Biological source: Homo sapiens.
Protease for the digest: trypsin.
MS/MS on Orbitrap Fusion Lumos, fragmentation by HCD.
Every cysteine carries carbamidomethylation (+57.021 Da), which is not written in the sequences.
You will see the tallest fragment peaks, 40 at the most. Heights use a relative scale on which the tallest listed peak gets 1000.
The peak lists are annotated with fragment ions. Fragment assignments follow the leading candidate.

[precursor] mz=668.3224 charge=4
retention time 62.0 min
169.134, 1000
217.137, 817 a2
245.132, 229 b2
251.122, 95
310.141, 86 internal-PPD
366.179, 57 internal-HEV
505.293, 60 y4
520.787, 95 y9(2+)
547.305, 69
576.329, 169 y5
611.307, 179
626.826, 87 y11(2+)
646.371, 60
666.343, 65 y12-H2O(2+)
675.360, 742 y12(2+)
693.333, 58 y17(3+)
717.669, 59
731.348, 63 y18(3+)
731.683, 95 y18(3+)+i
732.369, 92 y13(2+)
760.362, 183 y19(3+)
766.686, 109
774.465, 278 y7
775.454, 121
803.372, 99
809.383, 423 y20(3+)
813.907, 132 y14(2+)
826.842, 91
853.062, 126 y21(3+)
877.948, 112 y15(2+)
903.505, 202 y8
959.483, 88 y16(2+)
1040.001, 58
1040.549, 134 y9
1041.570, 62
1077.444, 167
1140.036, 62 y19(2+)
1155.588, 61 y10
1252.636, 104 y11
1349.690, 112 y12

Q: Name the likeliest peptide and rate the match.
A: LMFSNCYKYNPPDHEVVAMARK
Reliability: high, 99%

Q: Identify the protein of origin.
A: Bromodomain-containing protein 4 (BRD4, O60885), residues 424 to 445; number of other genes with the same peptide: 1.

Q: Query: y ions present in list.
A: y4, y5, y7, y8, y9, y10, y11, y12, y13, y14, y15, y16, y17, y18, y19, y20 and y21.

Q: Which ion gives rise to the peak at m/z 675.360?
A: m/z 675.360 corresponds to y12(2+), i.e. the last 12 residues (PPDHEVVAMARK), charge 2+.